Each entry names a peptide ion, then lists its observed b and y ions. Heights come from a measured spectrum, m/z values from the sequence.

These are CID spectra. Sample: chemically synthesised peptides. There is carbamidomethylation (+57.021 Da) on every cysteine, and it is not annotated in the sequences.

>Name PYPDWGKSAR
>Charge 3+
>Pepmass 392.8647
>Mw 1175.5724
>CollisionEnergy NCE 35
167.098: 1 y3 2+
175.119: 1 y1
231.145: 1 y4 2+
246.156: 1 y2
259.656: 1 y5 2+
261.123: 13 b2
333.188: 2 y3
352.696: 23 y6 2+
358.176: 1 b3
410.209: 2 y7 2+
422.703: 1 b7 2+
458.735: 100 y8 2+
461.283: 1 y4
466.219: 1 b8 2+
473.203: 6 b4
501.738: 1 b9 2+
518.305: 1 y5
540.267: 12 y9 2+
659.282: 1 b5
704.384: 1 y6
716.304: 1 b6
819.411: 1 y7
844.399: 1 b7
916.464: 1 y8

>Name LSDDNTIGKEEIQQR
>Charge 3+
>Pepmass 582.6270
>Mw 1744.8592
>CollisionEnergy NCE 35
175.119: 1 y1
201.123: 7 b2
216.122: 1 y3 2+
272.664: 1 y4 2+
303.178: 2 y2
316.150: 1 b3
337.185: 1 y5 2+
401.706: 1 y6 2+
431.177: 13 b4
431.236: 13 y3
465.754: 3 y7 2+
472.738: 1 b9 2+
494.265: 14 y8 2+
537.259: 2 b10 2+
544.320: 9 y4
545.220: 4 b5
550.807: 9 y9 2+
601.330: 10 y10 2+
601.780: 10 b11 2+
646.268: 2 b6
658.322: 15 b12 2+
658.352: 15 y11 2+
673.363: 5 y5
715.865: 16 y12 2+
722.352: 1 b13 2+
759.352: 2 b7
773.379: 98 y13 2+
786.381: 1 b14 2+
802.405: 4 y6
816.895: 100 y14 2+
930.500: 1 y7
944.468: 1 b9
987.522: 1 y8
1073.511: 1 b10
1100.606: 1 y9
1201.654: 1 y10
1202.554: 1 b11
1443.696: 1 b13

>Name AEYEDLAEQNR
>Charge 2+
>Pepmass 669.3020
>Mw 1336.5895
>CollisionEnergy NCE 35
201.087: 4 b2
289.162: 16 y2
309.154: 1 y5 2+
364.150: 9 b3
417.220: 41 y3
423.209: 1 y7 2+
487.731: 1 y8 2+
493.193: 15 b4
546.263: 93 y4
569.262: 100 y9 2+
608.220: 19 b5
617.300: 100 y5
633.784: 6 y10 2+
721.304: 49 b6
730.384: 29 y6
792.341: 56 b7
845.411: 49 y7
921.384: 32 b8
974.454: 28 y8
1049.442: 17 b9
1137.517: 24 y9
1163.485: 9 b10

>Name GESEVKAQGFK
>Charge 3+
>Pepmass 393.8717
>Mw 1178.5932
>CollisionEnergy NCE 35
147.113: 1 y1
176.105: 1 y3 2+
187.071: 14 b2
240.134: 1 y4 2+
274.103: 1 b3
275.653: 1 y5 2+
294.181: 1 y2
315.658: 1 b6 2+
339.700: 4 y6 2+
351.177: 1 b7 2+
351.203: 1 y3
389.235: 3 y7 2+
403.146: 1 b4
415.206: 1 b8 2+
453.756: 6 y8 2+
479.261: 1 y4
497.272: 100 y9 2+
502.214: 1 b5
517.251: 1 b10 2+
550.298: 2 y5
561.793: 1 y10 2+
630.309: 1 b6
678.393: 1 y6
701.346: 1 b7
777.462: 1 y7
906.504: 1 y8

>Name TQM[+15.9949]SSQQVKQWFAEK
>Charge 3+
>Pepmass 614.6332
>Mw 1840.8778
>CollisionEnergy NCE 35
230.114: 8 b2
276.155: 1 y2
347.193: 1 y3
377.149: 1 b3
404.703: 1 y6 2+
464.181: 1 b4
468.751: 2 y7 2+
494.261: 1 y4
517.750: 1 b9 2+
518.285: 1 y8 2+
551.213: 2 b5
582.314: 3 y9 2+
646.343: 2 y10 2+
674.819: 1 b11 2+
679.272: 1 b6
680.340: 1 y5
689.859: 5 y11 2+
733.375: 24 y12 2+
748.354: 1 b12 2+
806.893: 100 y13 2+
807.330: 100 b7
848.393: 2 b14 2+
906.399: 1 b8
936.494: 1 y7
1034.494: 1 b9
1035.562: 1 y8
1163.621: 1 y9

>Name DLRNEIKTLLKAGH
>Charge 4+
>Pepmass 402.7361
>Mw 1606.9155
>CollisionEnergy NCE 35
138.082: 1 y4 3+
142.571: 1 y3 2+
156.077: 13 y1
193.113: 1 b3 2+
206.619: 2 y4 2+
213.098: 6 y2
213.471: 6 y6 3+
229.118: 1 b2
247.154: 1 y7 3+
250.135: 1 b4 2+
263.161: 3 y5 2+
284.135: 26 y3
290.500: 2 b7 3+
314.656: 3 b5 2+
319.703: 1 y6 2+
324.182: 1 b8 3+
327.547: 100 y9 3+
370.227: 20 y7 2+
371.198: 6 b6 2+
385.219: 7 b3
408.575: 1 y11 3+
412.230: 15 y4
442.270: 1 b11 3+
460.609: 21 y12 3+
465.949: 3 b12 3+
484.956: 6 b13 3+
485.769: 7 b8 2+
498.303: 4 y13 3+
499.262: 4 b4
525.314: 11 y5
542.311: 11 b9 2+
555.338: 1 y10 2+
598.854: 6 b10 2+
612.359: 1 y11 2+
628.305: 38 b5
638.398: 4 y6
662.901: 1 b11 2+
690.410: 1 y12 2+
698.420: 1 b12 2+
739.446: 6 y7
741.389: 16 b6
867.541: 1 y8
869.484: 3 b7
970.532: 1 b8
980.625: 1 y9
1083.616: 1 b9

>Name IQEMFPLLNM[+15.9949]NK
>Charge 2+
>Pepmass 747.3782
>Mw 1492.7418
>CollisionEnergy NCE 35
242.150: 7 b2
261.156: 2 y2
371.193: 11 b3
408.191: 6 y3
423.231: 1 y7 2+
496.765: 1 y8 2+
502.233: 10 b4
522.234: 20 y4
562.286: 1 y9 2+
626.807: 2 y10 2+
635.318: 10 y5
649.301: 33 b5
690.836: 7 y11 2+
845.455: 100 y7
859.438: 7 b7
972.522: 16 b8
992.523: 35 y8
1086.565: 2 b9
1123.564: 15 y9
1233.601: 3 b10
1252.606: 36 y10
1347.644: 3 b11
1380.665: 1 y11

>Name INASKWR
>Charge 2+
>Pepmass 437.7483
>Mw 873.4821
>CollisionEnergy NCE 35
175.119: 6 y1
228.134: 36 b2
257.653: 1 b5 2+
288.666: 1 y4 2+
299.171: 14 b3
324.185: 18 y5 2+
350.692: 1 b6 2+
361.198: 24 y2
381.206: 100 y6 2+
386.203: 8 b4
489.293: 14 y3
514.298: 3 b5
576.325: 46 y4
647.362: 91 y5
700.378: 4 b6
761.405: 16 y6